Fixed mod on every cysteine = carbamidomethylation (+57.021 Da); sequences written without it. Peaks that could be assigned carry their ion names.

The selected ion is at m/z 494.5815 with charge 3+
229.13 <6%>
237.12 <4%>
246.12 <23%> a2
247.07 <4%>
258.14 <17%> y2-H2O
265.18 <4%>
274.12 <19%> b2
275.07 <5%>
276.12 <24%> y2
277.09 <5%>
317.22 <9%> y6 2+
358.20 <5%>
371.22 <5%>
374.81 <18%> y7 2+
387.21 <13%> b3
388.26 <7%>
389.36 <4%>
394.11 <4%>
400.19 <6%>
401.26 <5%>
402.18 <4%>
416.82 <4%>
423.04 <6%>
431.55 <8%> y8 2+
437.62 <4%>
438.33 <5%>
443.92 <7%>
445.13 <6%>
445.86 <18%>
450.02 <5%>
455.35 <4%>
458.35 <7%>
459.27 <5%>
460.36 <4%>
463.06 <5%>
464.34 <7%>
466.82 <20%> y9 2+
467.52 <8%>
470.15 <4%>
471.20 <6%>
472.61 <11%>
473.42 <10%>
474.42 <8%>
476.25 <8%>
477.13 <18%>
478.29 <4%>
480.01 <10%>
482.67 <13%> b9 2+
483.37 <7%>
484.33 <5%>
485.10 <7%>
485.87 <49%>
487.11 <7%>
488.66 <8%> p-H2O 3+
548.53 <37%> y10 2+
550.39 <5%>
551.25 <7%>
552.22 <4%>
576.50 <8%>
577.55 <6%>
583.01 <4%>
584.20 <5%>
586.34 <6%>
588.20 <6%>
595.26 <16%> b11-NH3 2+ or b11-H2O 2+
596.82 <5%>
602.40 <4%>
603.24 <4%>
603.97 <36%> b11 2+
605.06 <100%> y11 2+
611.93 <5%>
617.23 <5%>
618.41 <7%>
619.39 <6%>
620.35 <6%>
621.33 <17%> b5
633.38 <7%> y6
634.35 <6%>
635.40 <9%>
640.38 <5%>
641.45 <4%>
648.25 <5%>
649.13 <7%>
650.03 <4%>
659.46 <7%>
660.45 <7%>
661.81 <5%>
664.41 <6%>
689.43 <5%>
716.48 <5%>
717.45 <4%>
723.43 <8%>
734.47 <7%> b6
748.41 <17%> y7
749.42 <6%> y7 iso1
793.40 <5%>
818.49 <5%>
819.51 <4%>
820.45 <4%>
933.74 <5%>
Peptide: CLLYAIN[Deamidated]GGKDEK - 90%
Modified residues: deamidation on N7 | Calculated mass: 1480.7232 Da | Precursor error: -0.3 ppm | Bonds covered: 8 of 12 | Order taken from the database: C1-L2, K10-D11, E12-K13

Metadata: Protein digestion was performed with trypsin. Fragments were measured at unit resolution, so match them within 0.5 m/z.